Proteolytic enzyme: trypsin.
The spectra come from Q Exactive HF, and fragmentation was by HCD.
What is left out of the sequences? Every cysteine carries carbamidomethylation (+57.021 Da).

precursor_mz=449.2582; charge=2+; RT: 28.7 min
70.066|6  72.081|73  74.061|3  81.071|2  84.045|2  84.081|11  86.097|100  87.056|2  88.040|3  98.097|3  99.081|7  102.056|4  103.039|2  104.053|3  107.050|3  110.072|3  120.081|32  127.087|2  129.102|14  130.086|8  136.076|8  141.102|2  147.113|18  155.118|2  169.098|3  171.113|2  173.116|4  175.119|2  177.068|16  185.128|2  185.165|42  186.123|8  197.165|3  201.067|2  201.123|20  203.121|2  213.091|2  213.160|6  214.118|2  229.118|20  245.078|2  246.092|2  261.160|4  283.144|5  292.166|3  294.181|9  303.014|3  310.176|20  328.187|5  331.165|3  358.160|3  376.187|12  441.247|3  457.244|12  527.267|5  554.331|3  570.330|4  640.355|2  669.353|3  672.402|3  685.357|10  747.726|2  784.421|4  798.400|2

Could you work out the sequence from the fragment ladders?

The precursor's neutral mass is 896.502 Da, given m/z 449.2582 and charge 2+.

Reading the y ions from the C-terminus, with water plus a proton (19.018) as the start:
y1 147.113: +128.095 = K
y2 310.176: +163.063 = Y
y3 457.244: +147.068 = F
y4 570.330: +113.086 = L/I
y5 685.357: +115.027 = D
y6 784.421: +99.064 = V
Subtracting the last y ion from MH+: 113.09 = L/I

b series, read from the N-terminus, beginning at a proton (1.007):
b2 213.160: +212.153 = a gap consistent with L/I + V
b3 328.187: +115.027 = D

The matched peptide reads LVDIFYK and has a calculated mass of 896.501 Da. The ladders do not distinguish L from I.

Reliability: 95%
What each peak is: 86.097 immonium L/I, 72.081 immonium V, 185.165 a2, 120.081 immonium F, 229.118 internal DI, 201.123 internal DI-CO, 310.176 y2, 147.113 y1, 129.102 y1-H2O, 376.187 internal DIF, 457.244 y3, 84.081 immonium K-NH3, 685.357 y5, 136.076 immonium Y, 130.086 y1-NH3, 213.160 b2, 328.187 b3, 570.330 y4, 261.160 internal IF, 784.421 y6, 292.166 y2-H2O, 88.040 immonium D